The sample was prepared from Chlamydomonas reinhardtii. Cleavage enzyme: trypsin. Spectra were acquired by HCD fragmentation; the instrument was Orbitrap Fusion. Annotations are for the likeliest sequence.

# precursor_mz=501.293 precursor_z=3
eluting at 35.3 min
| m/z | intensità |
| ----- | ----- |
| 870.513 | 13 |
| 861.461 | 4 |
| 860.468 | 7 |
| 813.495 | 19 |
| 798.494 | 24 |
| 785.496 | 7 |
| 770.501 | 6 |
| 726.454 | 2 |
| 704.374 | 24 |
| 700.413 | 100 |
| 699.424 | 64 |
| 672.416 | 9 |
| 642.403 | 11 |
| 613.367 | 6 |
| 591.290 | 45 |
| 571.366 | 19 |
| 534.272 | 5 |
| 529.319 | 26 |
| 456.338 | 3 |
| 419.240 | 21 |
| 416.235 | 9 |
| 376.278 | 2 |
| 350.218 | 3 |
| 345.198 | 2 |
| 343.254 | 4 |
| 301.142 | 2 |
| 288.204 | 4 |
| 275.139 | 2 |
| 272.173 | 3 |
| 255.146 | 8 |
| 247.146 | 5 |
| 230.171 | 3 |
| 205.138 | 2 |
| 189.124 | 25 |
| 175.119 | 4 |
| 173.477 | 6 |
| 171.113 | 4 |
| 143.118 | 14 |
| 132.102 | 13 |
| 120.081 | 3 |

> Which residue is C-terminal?
R, arginine.

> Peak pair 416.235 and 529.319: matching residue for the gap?
Taking the difference yields 113.084, in agreement with leucine or isoleucine (L/I), residue mass 113.084.

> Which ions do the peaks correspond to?
120.081 imm. F, 143.118 int(LG-CO), 171.113 int(LG), 175.119 y1, 230.171 cleaved tag, 255.146 y2-NH3, 272.173 y2, 345.198 b1, 416.235 b2, 419.240 y3, 529.319 b3, 534.272 y4, 591.290 y5, 642.403 b4, 699.424 b5, 704.374 y6, 770.501 a6, 798.494 b6, 860.468 y8

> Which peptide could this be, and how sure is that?
(+229.16)-DALLGVLGDFPR
Certainty: confident

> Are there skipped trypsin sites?
No missed sites.

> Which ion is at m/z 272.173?
m/z 272.173 is labelled y2, which refers to the last 2 residues (PR), charge 1+.